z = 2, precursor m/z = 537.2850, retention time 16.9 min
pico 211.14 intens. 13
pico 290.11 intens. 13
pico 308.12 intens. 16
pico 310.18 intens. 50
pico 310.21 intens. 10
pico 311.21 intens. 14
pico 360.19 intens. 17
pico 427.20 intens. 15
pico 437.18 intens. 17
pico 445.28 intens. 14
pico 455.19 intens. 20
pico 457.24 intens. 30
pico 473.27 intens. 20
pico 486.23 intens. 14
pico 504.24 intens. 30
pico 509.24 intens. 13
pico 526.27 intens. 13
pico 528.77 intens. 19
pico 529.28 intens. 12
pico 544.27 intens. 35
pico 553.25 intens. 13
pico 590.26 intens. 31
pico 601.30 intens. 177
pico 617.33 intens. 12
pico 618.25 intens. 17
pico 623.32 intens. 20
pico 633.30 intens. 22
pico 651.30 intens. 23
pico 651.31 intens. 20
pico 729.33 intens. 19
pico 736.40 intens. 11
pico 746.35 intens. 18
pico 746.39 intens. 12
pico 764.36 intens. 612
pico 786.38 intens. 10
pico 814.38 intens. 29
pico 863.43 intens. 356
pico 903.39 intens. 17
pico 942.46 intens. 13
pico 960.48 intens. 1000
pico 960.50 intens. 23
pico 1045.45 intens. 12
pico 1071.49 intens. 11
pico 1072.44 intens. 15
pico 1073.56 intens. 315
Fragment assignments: y2 +YK (310.18), y3 +F (457.24), y4 +S (544.27), y5 +G (601.30), y6 +Y (764.36), y7 +V (863.43), y8 +P (960.48), b2 +LP (211.14), b3 +V (310.21), b4 +Y (473.27), b6 +GS (617.33), y4-H2O (526.27), y6-H2O (746.35), y8-H2O (942.46), b7-H2O (746.39), a4 (445.28), parent (1073.56), int. YGS-H2O (290.11), int. YGS (308.12), int. PVY (360.19), int. YGSF (455.19), int. PVYGS (504.24), int. PVYGSF (651.31)
Call: LPVYGSFYK
Certainty: 0.99
Formula: C54H76N10O13
Monoisotopic mass: 1072.5593 Da
Intensity explained: 88%
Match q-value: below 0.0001
Precursor neutral mass: 1072.555 Da
Residues whose order the peaks leave open: Y8-K9

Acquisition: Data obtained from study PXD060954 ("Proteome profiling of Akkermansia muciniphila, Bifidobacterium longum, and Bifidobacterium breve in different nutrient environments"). The sample under study is from Akkermansia muciniphila ATCC BAA-835. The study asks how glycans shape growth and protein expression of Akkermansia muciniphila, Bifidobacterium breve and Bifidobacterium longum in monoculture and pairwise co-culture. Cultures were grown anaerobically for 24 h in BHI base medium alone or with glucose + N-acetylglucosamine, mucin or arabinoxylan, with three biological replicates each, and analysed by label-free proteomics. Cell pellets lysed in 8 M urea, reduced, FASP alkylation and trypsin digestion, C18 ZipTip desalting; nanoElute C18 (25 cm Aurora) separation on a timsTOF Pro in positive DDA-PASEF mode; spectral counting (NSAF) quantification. Sample conditions: strain: ATCC BAA-835; treatment: monoculture; medium: BHI base medium; material: cell pellet; time: 24 h. Enzyme used for proteolysis: trypsin. Acquisition instrument: timsTOF Pro.